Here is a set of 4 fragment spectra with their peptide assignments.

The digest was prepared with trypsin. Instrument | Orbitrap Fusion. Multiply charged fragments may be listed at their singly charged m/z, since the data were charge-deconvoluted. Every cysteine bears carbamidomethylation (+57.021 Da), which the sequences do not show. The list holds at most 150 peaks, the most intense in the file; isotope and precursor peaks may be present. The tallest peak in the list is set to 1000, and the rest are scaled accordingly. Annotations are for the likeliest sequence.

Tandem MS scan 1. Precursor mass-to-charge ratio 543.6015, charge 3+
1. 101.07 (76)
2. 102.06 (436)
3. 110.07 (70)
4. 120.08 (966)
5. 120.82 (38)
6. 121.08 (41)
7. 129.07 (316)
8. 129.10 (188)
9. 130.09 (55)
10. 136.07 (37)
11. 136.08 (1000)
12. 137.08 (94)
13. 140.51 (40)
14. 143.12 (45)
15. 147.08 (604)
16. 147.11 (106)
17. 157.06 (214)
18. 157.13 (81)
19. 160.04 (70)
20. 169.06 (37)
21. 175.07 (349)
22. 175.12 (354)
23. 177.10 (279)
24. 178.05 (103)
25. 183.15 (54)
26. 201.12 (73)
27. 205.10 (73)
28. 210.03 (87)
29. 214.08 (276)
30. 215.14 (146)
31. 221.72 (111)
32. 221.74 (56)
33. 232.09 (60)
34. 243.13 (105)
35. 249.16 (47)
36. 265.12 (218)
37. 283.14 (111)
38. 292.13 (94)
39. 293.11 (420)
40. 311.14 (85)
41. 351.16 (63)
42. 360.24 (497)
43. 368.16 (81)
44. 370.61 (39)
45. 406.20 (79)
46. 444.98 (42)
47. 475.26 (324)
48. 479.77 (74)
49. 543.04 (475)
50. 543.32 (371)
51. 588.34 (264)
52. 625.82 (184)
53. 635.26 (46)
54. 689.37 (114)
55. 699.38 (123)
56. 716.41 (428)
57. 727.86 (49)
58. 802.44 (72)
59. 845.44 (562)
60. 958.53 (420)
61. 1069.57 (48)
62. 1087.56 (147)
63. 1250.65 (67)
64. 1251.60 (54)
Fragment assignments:
101.07  imm(Q)
102.06  imm(E)
120.08  imm(F)
121.08  imm(F) isotope
136.08  imm(Y)
137.08  imm(Y) isotope
147.08  a2+
157.06  b2-H2O+
175.07  b2+
175.12  y1+
177.10  int(GF-CO)
205.10  int(GF)
214.08  b3-H2O+
215.14  int(EL-CO)
232.09  b3+
243.13  int(EL)
265.12  int(YE-CO)
283.14  int(FY-CO)
292.13  int(SGF)
293.11  int(YE)
311.14  int(FY)
360.24  y3+
368.16  int(GFY)
406.20  int(YEL)
475.26  y4+
479.77  y8++
588.34  y5+
625.82  y10++
699.38  y6-NH3+
716.41  y6+
727.86  y12++
845.44  y7+
958.53  y8+
1069.57  y9-H2O+
1087.56  y9+
1250.65  y10+
Candidate: SSGFYELEQLDGKR
Chance of being right: 99%
Runners-up: none
Theoretical neutral mass: 1627.7842 Da | Share of listed intensity explained: 76%

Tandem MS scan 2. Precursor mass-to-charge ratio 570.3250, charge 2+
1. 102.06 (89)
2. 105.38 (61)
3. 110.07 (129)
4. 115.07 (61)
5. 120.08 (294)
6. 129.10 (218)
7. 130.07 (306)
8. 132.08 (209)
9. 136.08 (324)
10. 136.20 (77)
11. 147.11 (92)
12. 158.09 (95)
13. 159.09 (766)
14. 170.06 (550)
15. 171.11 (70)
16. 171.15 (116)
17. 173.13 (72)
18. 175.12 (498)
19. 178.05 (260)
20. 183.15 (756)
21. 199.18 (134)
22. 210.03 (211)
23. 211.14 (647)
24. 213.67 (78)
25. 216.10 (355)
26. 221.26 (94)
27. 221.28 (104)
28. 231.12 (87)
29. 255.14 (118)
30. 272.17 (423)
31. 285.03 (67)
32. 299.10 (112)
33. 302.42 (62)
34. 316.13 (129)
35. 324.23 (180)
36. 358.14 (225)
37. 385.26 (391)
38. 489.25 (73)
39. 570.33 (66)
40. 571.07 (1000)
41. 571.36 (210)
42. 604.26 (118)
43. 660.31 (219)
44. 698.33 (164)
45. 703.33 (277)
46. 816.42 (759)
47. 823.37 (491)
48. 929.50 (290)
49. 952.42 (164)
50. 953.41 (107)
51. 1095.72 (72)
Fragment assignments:
102.06  imm(E)
158.09  y1-NH3+
175.12  y1+
183.15  a2+
211.14  b2+
324.23  b3+
489.25  y4+
604.26  y5+
703.33  y6+
816.42  y7+
929.50  y8+
Candidate: LPILVDQGER
Chance of being right: 99%
Runners-up: none
Theoretical neutral mass: 1138.6346 Da | Share of listed intensity explained: 30%

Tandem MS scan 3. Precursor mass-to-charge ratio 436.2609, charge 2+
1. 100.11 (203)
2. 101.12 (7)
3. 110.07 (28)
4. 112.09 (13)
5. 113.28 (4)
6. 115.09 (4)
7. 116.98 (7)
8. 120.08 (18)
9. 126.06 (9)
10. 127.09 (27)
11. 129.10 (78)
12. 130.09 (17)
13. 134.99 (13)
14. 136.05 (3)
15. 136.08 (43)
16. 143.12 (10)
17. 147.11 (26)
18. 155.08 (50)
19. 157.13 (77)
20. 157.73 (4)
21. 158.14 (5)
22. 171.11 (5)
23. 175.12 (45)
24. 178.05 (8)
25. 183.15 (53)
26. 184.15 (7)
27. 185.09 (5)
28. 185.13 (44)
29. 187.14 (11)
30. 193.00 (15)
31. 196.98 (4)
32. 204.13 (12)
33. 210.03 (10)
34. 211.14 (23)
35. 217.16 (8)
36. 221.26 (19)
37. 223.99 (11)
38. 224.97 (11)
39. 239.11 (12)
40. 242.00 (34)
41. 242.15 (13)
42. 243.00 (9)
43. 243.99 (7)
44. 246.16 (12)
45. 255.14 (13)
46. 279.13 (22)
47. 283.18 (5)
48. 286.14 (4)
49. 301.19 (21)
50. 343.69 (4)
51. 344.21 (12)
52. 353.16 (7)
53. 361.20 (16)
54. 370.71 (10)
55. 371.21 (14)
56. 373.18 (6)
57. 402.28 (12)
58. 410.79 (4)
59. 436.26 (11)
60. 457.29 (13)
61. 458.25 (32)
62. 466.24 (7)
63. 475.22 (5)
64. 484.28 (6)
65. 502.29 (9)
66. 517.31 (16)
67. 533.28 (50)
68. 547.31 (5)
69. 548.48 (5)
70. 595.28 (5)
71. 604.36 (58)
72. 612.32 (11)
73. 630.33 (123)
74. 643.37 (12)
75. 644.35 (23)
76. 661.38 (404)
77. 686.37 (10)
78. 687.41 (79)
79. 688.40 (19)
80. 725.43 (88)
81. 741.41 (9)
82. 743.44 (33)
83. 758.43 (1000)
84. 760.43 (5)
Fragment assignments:
112.09  imm(R-NH3)
120.08  imm(F)
127.09  int(PG-CO)
129.10  y1-H2O+
130.09  y1-NH3+
147.11  y1+
155.08  int(PG)
183.15  a2+
184.15  a2+ isotope
204.13  y2+
211.14  b2+
283.18  y3-H2O+
301.19  y3+
361.20  int(GFR)
371.21  y7-NH3++
436.26  precursor++
457.29  y4+
458.25  int(PGFR)
604.36  y5+
612.32  int(PGFRPG)
644.35  y6-NH3+
661.38  y6+
741.41  y7-NH3+
758.43  y7+
Candidate: IPGFRPGK
Chance of being right: 99%
Runners-up: none
Theoretical neutral mass: 870.5076 Da | Share of listed intensity explained: 60%

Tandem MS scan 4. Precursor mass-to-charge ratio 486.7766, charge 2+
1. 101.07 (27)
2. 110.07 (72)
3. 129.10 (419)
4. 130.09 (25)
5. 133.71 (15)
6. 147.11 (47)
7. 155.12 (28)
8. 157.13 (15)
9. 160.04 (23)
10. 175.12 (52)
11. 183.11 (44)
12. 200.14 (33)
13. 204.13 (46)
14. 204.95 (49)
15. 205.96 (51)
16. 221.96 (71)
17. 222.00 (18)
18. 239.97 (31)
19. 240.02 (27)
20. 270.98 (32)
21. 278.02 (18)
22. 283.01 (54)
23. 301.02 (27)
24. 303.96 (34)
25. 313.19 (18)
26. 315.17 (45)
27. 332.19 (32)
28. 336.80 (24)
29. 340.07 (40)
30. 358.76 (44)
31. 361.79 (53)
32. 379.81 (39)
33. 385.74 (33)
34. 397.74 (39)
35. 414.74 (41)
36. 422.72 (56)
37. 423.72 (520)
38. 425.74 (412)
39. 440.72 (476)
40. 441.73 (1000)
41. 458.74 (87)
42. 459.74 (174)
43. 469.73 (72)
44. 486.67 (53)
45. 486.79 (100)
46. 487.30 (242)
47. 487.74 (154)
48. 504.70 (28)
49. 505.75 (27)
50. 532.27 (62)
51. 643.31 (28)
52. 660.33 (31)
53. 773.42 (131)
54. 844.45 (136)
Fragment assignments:
101.07  imm(Q)
129.10  y1-H2O+
130.09  y1-NH3+
147.11  y1+
183.11  b2-NH3+
200.14  b2+
204.13  y2+
315.17  y3-NH3+
332.19  y3+
422.72  y8++
532.27  y5+
643.31  y6-NH3+
660.33  y6+
773.42  y7+
844.45  y8+
Candidate: KALQAEQGK
Chance of being right: 90%
Runners-up: none
Theoretical neutral mass: 971.5400 Da | Share of listed intensity explained: 21% | Protein match: Axonemal dynein light intermediate polypeptide 1 (DNALI1, O14645)